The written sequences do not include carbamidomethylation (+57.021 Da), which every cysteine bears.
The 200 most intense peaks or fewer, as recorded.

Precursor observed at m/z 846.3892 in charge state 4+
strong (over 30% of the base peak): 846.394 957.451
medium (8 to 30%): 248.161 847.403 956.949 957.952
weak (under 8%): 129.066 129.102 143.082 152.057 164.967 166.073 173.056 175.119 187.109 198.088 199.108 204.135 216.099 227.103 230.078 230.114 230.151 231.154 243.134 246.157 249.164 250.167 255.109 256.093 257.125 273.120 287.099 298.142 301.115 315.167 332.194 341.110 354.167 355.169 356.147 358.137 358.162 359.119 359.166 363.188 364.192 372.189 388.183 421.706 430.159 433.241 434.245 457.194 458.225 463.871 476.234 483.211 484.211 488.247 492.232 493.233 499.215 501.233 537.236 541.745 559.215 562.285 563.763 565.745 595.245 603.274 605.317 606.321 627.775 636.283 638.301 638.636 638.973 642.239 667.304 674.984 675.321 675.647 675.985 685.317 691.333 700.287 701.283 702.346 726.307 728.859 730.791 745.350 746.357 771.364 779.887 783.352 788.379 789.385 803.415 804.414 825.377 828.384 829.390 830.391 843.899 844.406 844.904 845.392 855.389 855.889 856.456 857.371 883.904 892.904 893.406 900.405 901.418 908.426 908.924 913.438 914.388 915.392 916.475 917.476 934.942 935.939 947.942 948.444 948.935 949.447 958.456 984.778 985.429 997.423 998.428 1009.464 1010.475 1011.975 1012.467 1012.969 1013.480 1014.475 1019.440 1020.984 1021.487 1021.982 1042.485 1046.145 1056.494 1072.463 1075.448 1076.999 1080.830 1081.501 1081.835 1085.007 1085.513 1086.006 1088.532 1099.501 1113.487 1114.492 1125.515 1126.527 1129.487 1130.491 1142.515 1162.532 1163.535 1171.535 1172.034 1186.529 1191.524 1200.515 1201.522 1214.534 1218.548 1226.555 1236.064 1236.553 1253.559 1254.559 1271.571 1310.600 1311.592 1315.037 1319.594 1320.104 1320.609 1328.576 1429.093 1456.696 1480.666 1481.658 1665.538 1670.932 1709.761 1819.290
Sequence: (carb)-VSQGSKDPAEGDGAQPEETPRDGDKPEETQGK, high, 99%
Modifications: carbamylation on the N-terminus
Formula: C136H216N42O59
Monoisotopic mass: 3381.5193 Da
Explained intensity: 60%
Species: Homo sapiens
Order not shown by the fragments: Q3-D7, E18-T19, P20-D22, G23-D24, G31-K32
Annotation: 846.39 precursor(4+); 957.45 y17(2+) 13C; 956.95 y17(2+); 957.95 y17(2+) 13C2; 745.35 b7; 1012.47 y18-NH3(2+); 788.38 y7; 638.64 y17(3+) 13C; 143.08 b1; 638.30 y17(3+); 916.48 y8; 1012.97 y18-NH3(2+) 13C; 948.44 y17-H2O(2+) 13C; 1085.01 y20(2+); 913.44 b9; 947.94 y17-H2O(2+); 433.24 y4; 908.43 y16(2+); 1319.59 y25(2+); 129.10 y1-H2O; 958.46 y17(2+) 13C3; 216.10 SQ internal; 1085.51 y20(2+) 13C; 843.90 y15(2+); 1086.01 y20(2+) 13C2; 917.48 y8 13C; 728.86 y13(2+); 844.41 y15(2+) 13C; 1320.61 y25(2+) 13C2; 1081.50 b11-H2O; 273.12 SQG internal; 562.29 y5; 1320.10 y25(2+) 13C; 356.15 PEE internal; 908.92 y16(2+) 13C; 388.18 GSKD internal; 746.36 b7 13C; 1042.49 b10; 1011.98 y18-H2O(2+); 227.10 PE internal; 230.11 b2; 484.21 b5-H2O; 638.97 y17(3+) 13C2; 1056.49 y19(2+); 173.06 GD internal; 1020.98 y18(2+); 301.12 GDGA internal; 199.11 TP internal; 771.36 y7-NH3; 315.17 y3-NH3; 1456.70 y13; 421.71 b8(2+); 332.19 y3; 789.39 y7 13C; 1080.83 y31(3+); 230.08 GDG internal; 825.38 b8-NH3; 204.14 y2; 1021.49 y18(2+) 13C; 1142.52 y21(2+); 1271.57 b13; 844.90 y15(2+) 13C2; 636.28 b13(2+); 1226.56 y23-H2O(2+); 298.14 PAE internal; 627.78 b13-NH3(2+); 1088.53 y10; 1214.53 b12; 255.11 SQG-H2O internal; 1099.50 b11; 691.33 y6; 1162.53 y22-NH3(2+); 257.13 GAQ internal; 198.09 SQ-H2O internal; 1253.56 b13-H2O; 1310.60 y25-H2O(2+); 187.11 y2-NH3; 359.12 EGDG internal; 1186.53 y11-NH3; 129.07 GA internal; 541.75 b11-NH3(2+); 1021.98 y18(2+) 13C2; 434.25 y4 13C; 457.19 PEET internal

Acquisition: Source organism: Homo sapiens. The sample: clinical group: histologically normal; time: adult; material: CD4+ T cells; extract: basic reversed-phase peptide fractionation; method: basic reversed-phase fractionation, LTQ Orbitrap Elite; fraction: 13. Enzymatic digestion was performed using trypsin. Fragmentation mode: HCD.